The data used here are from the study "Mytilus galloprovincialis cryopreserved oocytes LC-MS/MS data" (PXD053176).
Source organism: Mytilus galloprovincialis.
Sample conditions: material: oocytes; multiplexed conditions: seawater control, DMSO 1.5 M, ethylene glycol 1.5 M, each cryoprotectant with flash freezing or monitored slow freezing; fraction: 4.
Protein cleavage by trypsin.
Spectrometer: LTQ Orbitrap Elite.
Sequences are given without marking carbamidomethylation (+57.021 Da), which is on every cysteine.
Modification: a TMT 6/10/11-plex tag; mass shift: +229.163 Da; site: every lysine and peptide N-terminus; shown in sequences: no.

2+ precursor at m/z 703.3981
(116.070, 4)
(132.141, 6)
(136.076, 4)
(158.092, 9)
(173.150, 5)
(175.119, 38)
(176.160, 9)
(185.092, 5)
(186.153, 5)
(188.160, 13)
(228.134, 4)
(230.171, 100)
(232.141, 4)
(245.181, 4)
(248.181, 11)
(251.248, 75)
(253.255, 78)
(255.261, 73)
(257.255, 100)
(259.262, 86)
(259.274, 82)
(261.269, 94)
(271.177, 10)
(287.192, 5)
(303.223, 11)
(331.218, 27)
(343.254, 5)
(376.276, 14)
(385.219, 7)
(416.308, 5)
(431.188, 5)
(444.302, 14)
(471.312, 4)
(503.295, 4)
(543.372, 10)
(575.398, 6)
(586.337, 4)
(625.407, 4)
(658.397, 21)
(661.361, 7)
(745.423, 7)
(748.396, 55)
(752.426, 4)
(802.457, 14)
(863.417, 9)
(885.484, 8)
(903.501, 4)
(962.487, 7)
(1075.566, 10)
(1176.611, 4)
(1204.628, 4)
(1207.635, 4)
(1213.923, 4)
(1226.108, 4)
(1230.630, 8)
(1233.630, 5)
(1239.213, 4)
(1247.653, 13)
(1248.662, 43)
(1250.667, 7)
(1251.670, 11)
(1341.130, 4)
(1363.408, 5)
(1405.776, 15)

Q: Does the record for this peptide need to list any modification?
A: No, nothing to report.

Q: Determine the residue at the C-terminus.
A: It is arginine (R).

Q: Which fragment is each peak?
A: 175.119: y1 +R; 503.295: y4 +TNL; 661.361: y6 +GT; 748.396: y7 +S; 863.417: y8 +D; 962.487: y9 +V; 1075.566: y10 +I; 331.218: b1 +T; 444.302: b2 +I; 543.372: b3 +V; 658.397: b4 +D; 745.423: b5 +S; 802.457: b6 +G; 903.501: b7 +T; 158.092: y1-NH3; 271.177: y2-NH3; 385.219: y3-NH3; 586.337: y5-H2O; 885.484: b7-H2O; 303.223: a1; 416.308: a2; 230.171: cleaved tag

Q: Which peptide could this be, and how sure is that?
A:
1. TIVDSGTTNLR: 0.99

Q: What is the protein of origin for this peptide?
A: Beta-site APP-cleaving enzyme 1 (Memapsin 2) (MGAL_10B088927, A0A8B6CM48), residues 264 to 274.

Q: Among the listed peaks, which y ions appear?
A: y1, y4, y6, y7, y8, y9 and y10.

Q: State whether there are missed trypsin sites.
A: Count: 0.

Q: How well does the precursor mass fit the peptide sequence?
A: Compared with the calculated m/z (703.3961), the error amounts to +2.9 ppm.